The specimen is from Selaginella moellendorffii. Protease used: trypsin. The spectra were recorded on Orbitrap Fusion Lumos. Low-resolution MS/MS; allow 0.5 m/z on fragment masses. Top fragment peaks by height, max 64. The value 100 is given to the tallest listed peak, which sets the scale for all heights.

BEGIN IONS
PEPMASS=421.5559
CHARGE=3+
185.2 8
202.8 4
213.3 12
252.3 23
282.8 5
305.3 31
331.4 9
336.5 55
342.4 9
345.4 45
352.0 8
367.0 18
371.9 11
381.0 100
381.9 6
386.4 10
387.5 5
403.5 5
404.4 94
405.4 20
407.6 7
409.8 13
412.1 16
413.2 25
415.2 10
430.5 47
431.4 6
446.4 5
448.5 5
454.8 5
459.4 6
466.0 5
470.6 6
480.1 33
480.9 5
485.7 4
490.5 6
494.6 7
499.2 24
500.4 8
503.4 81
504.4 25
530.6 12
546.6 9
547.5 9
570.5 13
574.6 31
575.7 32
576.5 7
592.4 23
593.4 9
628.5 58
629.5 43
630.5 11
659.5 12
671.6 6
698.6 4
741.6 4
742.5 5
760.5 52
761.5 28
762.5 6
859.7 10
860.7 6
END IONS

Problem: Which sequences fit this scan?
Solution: FHGYSPAVVTGK [secure, 99%]

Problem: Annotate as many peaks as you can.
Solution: y4++ (202.8), y5++ (252.3), y3+ (305.3), y7++ (336.5), b3+ (342.4), b6++ (345.4), b7++ (381.0), y4-H2O+ (386.4), y4+ (404.4), y4+ isotope (405.4), b8++ (430.5), b9++ (480.1), y5+ (503.4), y5+ isotope (504.4), b10++ (530.6), y6+ (574.6), b5+ (592.4), b5+ isotope (593.4), y7+ (671.6), b7-H2O+ (742.5), b7+ (760.5), b7+ isotope (761.5), b8+ (859.7), b8+ isotope (860.7)

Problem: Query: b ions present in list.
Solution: b3, b5, b6, b7, b8, b9 and b10.

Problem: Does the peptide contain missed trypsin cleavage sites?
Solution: None were missed.

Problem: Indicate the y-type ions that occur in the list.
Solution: y3, y4, y5, y6 and y7.

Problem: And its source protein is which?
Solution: Glutamate dehydrogenase (SELMODRAFT_272294, D8TB19), residues 160 to 171; the same sequence is also encoded elsewhere (other genes: 1).